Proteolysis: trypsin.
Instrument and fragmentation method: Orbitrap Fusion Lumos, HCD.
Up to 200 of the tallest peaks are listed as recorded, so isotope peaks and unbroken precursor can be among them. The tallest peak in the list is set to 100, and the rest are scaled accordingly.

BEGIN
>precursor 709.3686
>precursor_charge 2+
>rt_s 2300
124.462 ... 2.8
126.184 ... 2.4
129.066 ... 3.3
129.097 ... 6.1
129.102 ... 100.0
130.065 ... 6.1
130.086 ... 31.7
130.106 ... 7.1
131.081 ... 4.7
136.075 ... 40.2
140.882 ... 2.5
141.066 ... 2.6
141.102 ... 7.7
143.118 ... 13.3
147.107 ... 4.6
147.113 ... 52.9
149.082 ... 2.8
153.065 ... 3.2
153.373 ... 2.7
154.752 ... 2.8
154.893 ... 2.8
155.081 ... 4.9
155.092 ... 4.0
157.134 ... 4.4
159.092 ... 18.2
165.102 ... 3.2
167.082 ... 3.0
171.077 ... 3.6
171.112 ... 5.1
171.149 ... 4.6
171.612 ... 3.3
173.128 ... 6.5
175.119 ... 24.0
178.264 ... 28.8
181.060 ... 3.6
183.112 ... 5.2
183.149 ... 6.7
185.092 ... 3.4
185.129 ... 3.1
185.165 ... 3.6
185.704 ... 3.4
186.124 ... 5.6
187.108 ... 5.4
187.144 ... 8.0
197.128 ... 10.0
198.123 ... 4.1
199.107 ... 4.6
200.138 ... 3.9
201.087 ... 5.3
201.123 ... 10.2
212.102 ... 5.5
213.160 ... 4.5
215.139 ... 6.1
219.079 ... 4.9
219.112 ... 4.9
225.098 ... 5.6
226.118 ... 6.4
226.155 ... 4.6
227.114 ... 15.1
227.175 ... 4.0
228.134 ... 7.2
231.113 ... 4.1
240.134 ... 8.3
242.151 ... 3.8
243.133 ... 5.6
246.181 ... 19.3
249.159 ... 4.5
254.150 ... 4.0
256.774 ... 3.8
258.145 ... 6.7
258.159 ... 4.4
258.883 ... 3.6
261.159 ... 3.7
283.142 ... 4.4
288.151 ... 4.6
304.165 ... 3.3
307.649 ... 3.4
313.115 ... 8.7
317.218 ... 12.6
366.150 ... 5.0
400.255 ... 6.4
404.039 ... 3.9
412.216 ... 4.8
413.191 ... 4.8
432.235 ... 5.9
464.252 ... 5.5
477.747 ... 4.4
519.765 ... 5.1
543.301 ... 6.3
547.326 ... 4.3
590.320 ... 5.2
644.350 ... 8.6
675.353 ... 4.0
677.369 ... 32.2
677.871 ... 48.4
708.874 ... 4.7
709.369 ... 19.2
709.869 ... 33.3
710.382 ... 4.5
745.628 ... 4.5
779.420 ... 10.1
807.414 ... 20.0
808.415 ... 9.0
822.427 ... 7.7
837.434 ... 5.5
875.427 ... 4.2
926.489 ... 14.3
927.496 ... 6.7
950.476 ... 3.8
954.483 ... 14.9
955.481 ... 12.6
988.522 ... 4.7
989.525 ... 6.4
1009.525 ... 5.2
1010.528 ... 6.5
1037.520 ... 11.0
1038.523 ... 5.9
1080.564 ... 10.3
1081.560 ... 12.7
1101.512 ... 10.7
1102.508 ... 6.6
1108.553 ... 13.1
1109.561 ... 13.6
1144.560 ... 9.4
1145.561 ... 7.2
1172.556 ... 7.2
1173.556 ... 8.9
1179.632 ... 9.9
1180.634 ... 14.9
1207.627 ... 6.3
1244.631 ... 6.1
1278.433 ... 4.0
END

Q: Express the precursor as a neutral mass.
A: A neutral mass of 1416.723 Da follows from (m/z − 1.00728) × 2.

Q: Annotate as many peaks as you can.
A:
- 147.113: y1
- 246.181: y2
- 317.218: y3
- 464.252: y4
- 875.427: y7
- 988.522: y8
- 543.301: b4
- 644.350: b5
- 807.414: b6
- 954.483: b7
- 477.747: b7++
- 1101.512: b8
- 1172.556: b9
- 129.102: y1-H2O
- 130.086: y1-NH3
- 400.255: y4-CH4SO
- 547.326: y5-CH4SO
- 710.382: y6-CH4SO
- 227.114: b2-NH3
- 413.191: b3-NH3
- 1037.520: b8-CH4SO
- 1108.553: b9-CH4SO
- 1207.627: b10-CH4SO
- 779.420: a6
- 926.489: a7
- 1144.560: a9
- 677.369: precursor-CH4SO++
- 709.369: precursor++
- 366.150: internal FM[Oxidation]A
- 136.075: Y immonium
- 159.092: W immonium
- 130.106: y1-H2O iso1
- 677.871: precursor-CH4SO++ iso1
- 808.415: b6 iso1
- 927.496: a7 iso1
- 955.481: b7 iso1
- 1038.523: b8-CH4SO iso1
- 1102.508: b8 iso1
- 1109.561: b9-CH4SO iso1
- 1145.561: a9 iso1
- 1173.556: b9 iso1

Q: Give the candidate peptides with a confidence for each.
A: {"SRWLTYFM[Oxidation]AVK": "very high"}

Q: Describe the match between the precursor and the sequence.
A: The expected m/z is 709.3685, making the error +0.2 ppm.

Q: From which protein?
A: ATP-dependent RNA helicase DHX30 (DHX30, Q7L2E3), residues 1071 to 1081.

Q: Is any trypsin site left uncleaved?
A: 1 altogether: after R2.